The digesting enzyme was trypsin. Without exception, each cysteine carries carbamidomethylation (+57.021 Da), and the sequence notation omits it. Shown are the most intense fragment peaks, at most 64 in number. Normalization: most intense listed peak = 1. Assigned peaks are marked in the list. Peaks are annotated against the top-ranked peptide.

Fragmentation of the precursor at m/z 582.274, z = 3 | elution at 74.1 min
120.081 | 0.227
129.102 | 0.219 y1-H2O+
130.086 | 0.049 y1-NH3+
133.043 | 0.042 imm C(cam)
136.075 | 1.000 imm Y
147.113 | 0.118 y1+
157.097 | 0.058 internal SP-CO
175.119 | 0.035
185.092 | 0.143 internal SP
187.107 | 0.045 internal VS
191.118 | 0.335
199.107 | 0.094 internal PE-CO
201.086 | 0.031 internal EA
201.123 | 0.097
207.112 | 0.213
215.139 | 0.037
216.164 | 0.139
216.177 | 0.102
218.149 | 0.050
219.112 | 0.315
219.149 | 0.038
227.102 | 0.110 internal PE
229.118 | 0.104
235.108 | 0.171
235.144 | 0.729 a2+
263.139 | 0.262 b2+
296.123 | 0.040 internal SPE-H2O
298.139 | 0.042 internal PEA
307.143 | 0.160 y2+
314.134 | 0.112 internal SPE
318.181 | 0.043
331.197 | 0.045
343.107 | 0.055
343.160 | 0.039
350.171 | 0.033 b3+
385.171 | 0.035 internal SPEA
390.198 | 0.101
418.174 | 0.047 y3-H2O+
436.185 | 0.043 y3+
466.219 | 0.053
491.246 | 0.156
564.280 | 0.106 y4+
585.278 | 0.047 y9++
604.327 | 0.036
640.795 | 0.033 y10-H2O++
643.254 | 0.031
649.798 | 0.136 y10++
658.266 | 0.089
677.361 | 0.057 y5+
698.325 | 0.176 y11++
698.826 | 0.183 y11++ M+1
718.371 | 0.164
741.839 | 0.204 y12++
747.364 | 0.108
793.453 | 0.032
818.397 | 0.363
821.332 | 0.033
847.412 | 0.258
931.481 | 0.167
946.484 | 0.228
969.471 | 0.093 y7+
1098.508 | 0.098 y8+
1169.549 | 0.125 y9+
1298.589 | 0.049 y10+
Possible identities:
1. YVSPEAEEYLKECK (confidence 0.99)
Mods: only the fixed ones; Backbone bonds with an ion: 11 of 13; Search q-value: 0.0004; Observed mass: 1743.800 Da
Another precursor seems to contribute: AFVENLTGDAK, charge 2, m/z 582.80; its peaks: y2+ 218.15, b2+ 219.11, b3+ 318.18, y4+ 390.20, y5+ 491.25, y6+ 604.33, y7+ 718.37, y8+ 847.41, y9+ 946.48